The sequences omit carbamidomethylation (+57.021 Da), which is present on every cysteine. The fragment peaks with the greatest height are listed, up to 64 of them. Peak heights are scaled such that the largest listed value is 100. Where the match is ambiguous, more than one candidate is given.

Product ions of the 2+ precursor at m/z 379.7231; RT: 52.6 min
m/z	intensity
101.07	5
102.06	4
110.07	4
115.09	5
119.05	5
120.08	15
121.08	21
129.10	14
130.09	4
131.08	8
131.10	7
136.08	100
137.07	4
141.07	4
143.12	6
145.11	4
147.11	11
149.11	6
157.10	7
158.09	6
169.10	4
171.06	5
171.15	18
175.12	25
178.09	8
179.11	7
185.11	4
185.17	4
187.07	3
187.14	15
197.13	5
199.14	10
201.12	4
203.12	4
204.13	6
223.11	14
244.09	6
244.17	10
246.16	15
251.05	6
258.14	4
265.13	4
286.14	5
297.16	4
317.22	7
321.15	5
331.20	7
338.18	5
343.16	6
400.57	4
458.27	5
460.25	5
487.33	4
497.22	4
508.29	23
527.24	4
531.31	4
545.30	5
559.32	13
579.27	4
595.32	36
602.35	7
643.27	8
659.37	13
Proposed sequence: VGDAVLGK
Reliability: very high, 99%
Mods: none
Molecular formula: C33H59N9O11
Calculated mass: 757.4334 Da
Error: -2.3 ppm
Matched intensity: 15%
Bonds covered: 7 of 7
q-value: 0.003
Protein match: Long-chain-fatty-acid--CoA ligase (LOC112282871, A9TF59)
Protein positions: 14-21
Stretches of unproven order: none
Explained peaks:
101.07	5	n/a
102.06	4	n/a
110.07	4	n/a
115.09	5	n/a
119.05	5	n/a
120.08	15	n/a
121.08	21	n/a
129.10	14	a2
130.09	4	y1-NH3
131.08	8	n/a
131.10	7	n/a
136.08	100	n/a
137.07	4	n/a
141.07	4	n/a
143.12	6	n/a
145.11	4	n/a
147.11	11	y1
149.11	6	n/a
157.10	7	b2
158.09	6	n/a
169.10	4	n/a
171.06	5	n/a
171.15	18	n/a
175.12	25	n/a
178.09	8	n/a
179.11	7	n/a
185.11	4	n/a
185.17	4	n/a
187.07	3	n/a
187.14	15	n/a
197.13	5	n/a
199.14	10	n/a
201.12	4	n/a
203.12	4	n/a
204.13	6	y2
223.11	14	n/a
244.09	6	n/a
244.17	10	y5^2
246.16	15	n/a
251.05	6	n/a
258.14	4	n/a
265.13	4	n/a
286.14	5	n/a
297.16	4	n/a
317.22	7	y3
321.15	5	n/a
331.20	7	n/a
338.18	5	n/a
343.16	6	b4
400.57	4	n/a
458.27	5	n/a
460.25	5	n/a
487.33	4	y5
497.22	4	n/a
508.29	23	n/a
527.24	4	n/a
531.31	4	n/a
545.30	5	n/a
559.32	13	n/a
579.27	4	n/a
595.32	36	n/a
602.35	7	y6
643.27	8	n/a
659.37	13	y7

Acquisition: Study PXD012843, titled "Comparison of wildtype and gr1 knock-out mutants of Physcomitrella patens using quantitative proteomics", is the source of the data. The sample originates from Physcomitrium patens. 15N metabolic labelling of protonema, mill homogenisation, SDS extraction, FASP tryptic digestion; nanoLC C18 50 cm gradient on Q Exactive Plus, positive mode, top-12 HCD data-dependent acquisition. Experimental condition: material: protonema; treatment: high light; time: 1 h; mixed genotypes: wild type background (plastid roGFP2 sensor line) and gr1 knockout. The proteins underwent trypsin digestion. Fragmentation method: HCD.